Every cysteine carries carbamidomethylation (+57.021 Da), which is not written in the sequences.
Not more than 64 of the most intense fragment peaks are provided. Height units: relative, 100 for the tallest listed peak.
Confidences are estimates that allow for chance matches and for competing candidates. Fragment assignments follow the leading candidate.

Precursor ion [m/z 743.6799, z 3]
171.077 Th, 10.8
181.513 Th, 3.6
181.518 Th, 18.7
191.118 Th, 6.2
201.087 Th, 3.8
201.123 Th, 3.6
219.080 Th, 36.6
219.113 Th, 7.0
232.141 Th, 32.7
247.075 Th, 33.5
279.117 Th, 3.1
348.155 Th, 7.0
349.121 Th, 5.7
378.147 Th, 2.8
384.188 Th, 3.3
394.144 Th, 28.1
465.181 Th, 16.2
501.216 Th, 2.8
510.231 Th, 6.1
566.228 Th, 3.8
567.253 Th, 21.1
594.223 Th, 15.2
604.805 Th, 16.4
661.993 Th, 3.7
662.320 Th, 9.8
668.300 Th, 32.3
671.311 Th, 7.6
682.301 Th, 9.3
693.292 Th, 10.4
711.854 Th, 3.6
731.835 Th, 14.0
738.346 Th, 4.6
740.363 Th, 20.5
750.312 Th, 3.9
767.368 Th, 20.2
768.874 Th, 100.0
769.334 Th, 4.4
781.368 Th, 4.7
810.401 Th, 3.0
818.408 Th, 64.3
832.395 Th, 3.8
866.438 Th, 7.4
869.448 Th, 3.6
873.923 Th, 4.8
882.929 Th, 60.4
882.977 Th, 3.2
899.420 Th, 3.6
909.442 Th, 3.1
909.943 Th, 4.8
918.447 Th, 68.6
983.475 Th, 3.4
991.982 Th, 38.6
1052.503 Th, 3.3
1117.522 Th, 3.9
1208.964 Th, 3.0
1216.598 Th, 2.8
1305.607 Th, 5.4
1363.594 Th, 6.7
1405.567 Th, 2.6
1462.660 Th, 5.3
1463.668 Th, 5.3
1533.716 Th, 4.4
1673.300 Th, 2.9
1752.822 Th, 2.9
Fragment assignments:
232.141 y2
510.231 y4
567.253 y5
668.300 y6
767.368 y7
384.188 y7(2+)
866.438 y8
1052.503 y10
604.805 y11(2+)
662.320 y12(2+)
711.854 y13(2+)
740.363 y14(2+)
768.874 y15(2+)
818.408 y16(2+)
882.929 y17(2+)
918.447 y18(2+)
991.982 y19(2+)
247.075 b2
394.144 b3
465.181 b4
594.223 b5
693.292 b6
750.312 b7
1363.594 b13
682.301 b13(2+)
1462.660 b14
731.835 b14(2+)
781.368 b15(2+)
1305.607 y12-18
873.923 y17-18(2+)
909.442 y18-18(2+)
909.943 y18-17(2+)
983.475 y19-17(2+)
219.080 a2
566.228 a5
191.118 internal FA-28
201.087 internal AE
201.123 internal VT
219.113 internal FA
279.117 internal MF
348.155 internal FAE
1463.668 b14 isotope
Candidate: DMFAEVGGVDRADVVTGYDGR
Conf.: very strong
Alternative assignments: none in contention
Modifications: none
Elemental formula: C94H145N27O34S
Precursor mass error: +0.5 ppm
Explained intensity: 88%
From protein: Gbp1p (GBP1, Q39568)
Species: Chlamydomonas reinhardtii
Neutral mass: 2228.018 Da

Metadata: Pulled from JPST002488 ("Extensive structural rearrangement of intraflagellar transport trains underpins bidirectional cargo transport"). Organism of origin: Chlamydomonas reinhardtii. Experimental condition: strain: CC-4422 (dhc1b-3, mt+); genotype: dhc1b-3 temperature-sensitive dynein-2 heavy chain mutant; material: cilia; treatment: 34 °C for 10 hours, in situ DSSO cross-linking; medium: Tris-acetate-phosphate (TAP); extract: DSSO cross-linked peptides, size exclusion chromatography fraction; fraction: SEC C4. Proteolytic enzyme: trypsin. Spectra were acquired on Orbitrap Eclipse.